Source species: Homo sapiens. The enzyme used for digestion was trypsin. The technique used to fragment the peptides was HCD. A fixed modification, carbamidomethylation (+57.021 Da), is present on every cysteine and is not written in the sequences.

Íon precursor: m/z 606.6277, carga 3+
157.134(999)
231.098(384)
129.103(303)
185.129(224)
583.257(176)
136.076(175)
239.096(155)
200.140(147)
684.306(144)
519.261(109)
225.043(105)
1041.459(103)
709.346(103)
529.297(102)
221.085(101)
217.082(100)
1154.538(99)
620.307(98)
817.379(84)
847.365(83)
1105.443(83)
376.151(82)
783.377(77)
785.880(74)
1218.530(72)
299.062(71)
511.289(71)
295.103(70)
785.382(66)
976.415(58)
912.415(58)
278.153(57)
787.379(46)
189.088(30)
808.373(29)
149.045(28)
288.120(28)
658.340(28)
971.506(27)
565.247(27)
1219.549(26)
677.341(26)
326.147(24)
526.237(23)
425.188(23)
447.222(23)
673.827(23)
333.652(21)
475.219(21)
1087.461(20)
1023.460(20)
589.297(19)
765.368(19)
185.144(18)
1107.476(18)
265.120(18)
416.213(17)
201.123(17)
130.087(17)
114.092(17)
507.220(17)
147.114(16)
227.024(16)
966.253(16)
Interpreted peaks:
| m/z | ion |
|---|---|
| 129.103 | y1-H2O |
| 130.087 | y1-NH3 |
| 136.076 | imm(Y) |
| 147.114 | y1 |
| 157.134 | a2 |
| 185.129 | b2 |
| 189.088 | int. SE-CO |
| 200.140 | int. AK |
| 201.123 | int. IS |
| 217.082 | int. SE |
| 265.120 | int. YT |
| 278.153 | y2 |
| 288.120 | int. SEA |
| 333.652 | y6-H2O^2 |
| 416.213 | int. SEAK |
| 425.188 | y3 |
| 519.261 | y5-CH4SO |
| 526.237 | y4 |
| 565.247 | y5-H2O |
| 583.257 | y5 |
| 620.307 | y6-CH4SO |
| 673.827 | y11^2 |
| 677.341 | y12-CH4SO^2 |
| 684.306 | y6 |
| 709.346 | y12^2 |
| 783.377 | y7-CH4SO |
| 785.382 | y14-CH4SO^2 |
| 785.880 | y14-CH4SO^2 isotope |
| 808.373 | y14-H2O^2 |
| 817.379 | y14^2 |
| 847.365 | y7 |
| 912.415 | y8-CH4SO |
| 971.506 | b9 |
| 976.415 | y8 |
| 1041.459 | y9-CH4SO |
| 1087.461 | y9-H2O |
| 1105.443 | y9 |
| 1154.538 | y10-CH4SO |
| 1218.530 | y10 |
Assignment: AISEAKLEEYTGTM[+15.9949]MK (0.95); else AISEAKLEEYTGTMM[+15.9949]K (0.05)
Too few site-determining ions to place the modification firmly.
Monoisotopic mass: 1816.8587 Da | Precursor error: +1.4 ppm | Species: Homo sapiens